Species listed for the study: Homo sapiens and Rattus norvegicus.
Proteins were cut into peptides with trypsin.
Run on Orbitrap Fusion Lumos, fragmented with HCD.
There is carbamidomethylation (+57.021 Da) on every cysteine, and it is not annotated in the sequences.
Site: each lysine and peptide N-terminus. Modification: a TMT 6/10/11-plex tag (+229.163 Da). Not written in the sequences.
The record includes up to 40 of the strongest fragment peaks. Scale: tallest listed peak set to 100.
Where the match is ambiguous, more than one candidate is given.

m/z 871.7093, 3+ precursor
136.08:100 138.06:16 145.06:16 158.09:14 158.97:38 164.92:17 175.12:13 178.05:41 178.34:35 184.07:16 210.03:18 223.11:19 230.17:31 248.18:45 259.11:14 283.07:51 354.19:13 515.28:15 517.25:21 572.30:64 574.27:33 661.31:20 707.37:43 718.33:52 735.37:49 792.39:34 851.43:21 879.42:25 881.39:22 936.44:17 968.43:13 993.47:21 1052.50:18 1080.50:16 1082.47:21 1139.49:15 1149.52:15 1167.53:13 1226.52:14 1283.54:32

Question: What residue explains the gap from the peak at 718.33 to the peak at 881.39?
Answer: For a gap of 163.06, the match is tyrosine (Y), with residue mass 163.06.

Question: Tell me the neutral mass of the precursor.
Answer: From (m/z − 1.00728) × 3 we get 2612.106 Da.

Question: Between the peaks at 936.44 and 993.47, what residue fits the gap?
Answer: Observed 57.03, residue mass 57.02, matched to glycine (G).

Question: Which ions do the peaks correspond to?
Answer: [(175.12, "y1+ +R"), (517.25, "y7+"), (574.27, "y8+ +G"), (661.31, "y9+ +S"), (718.33, "y10+ +G"), (881.39, "y11+ +Y"), (968.43, "y12+ +S"), (1082.47, "y14+ +GG"), (1139.49, "y15+ +G"), (1226.52, "y16+ +S"), (1283.54, "y17+ +G"), (515.28, "b5+"), (572.30, "b6+ +G"), (735.37, "b7+ +Y"), (792.39, "b8+ +G"), (879.42, "b9+ +S"), (936.44, "b10+ +G"), (993.47, "b11+ +G"), (1080.50, "b12+ +S"), (1167.53, "b13+ +S"), (158.09, "y1-NH3+"), (1149.52, "b13-H2O+"), (707.37, "a7+"), (851.43, "a9+"), (1052.50, "a12+"), (145.06, "int(GS)"), (259.11, "int(GSGG)"), (136.08, "Y immonium"), (230.17, "intact tag")]

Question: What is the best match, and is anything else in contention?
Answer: GGGGGGYGSGGSSYGSGGGSYGSGGGGGGGR
ID confidence: near certain, 99%